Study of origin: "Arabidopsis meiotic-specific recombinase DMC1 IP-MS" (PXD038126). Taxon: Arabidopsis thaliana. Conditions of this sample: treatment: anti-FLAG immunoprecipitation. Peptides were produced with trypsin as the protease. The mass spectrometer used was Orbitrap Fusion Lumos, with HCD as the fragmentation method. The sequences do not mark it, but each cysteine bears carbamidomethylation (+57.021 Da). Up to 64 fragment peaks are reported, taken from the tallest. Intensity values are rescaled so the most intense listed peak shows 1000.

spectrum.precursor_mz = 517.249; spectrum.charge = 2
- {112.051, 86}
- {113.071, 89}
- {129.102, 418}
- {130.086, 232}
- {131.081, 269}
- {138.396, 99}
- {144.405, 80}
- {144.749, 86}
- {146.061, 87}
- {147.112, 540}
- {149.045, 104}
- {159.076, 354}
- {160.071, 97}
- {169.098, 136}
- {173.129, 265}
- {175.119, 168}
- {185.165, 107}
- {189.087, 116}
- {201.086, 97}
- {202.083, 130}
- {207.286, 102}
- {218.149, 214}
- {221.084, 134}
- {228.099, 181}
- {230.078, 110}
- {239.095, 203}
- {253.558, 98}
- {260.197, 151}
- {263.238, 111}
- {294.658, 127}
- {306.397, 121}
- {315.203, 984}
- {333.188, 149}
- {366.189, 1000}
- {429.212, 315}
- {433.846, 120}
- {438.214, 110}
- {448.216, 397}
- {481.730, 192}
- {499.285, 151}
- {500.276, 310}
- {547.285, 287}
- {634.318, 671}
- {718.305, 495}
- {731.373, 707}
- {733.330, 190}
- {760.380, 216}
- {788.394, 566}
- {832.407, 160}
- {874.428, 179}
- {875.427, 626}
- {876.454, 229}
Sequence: ASSGPSVDSAR (prob. 99%)
Formula: C40H68N14O18
Explained intensity: 46%
Backbone bonds with an ion: 9 of 10
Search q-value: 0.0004
Measured neutral mass: 1032.483 Da
What each peak is: 366.189 -> y7++; 731.373 -> y7; 634.318 -> y6; 875.427 -> y9; 788.394 -> y8; 448.216 -> y4; 159.076 -> b2; 429.212 -> y9-H2O++; 547.285 -> y5; 131.081 -> a2; 481.730 -> y10++; 228.099 -> b3-H2O; 175.119 -> y1; 333.188 -> y3; 438.214 -> y9++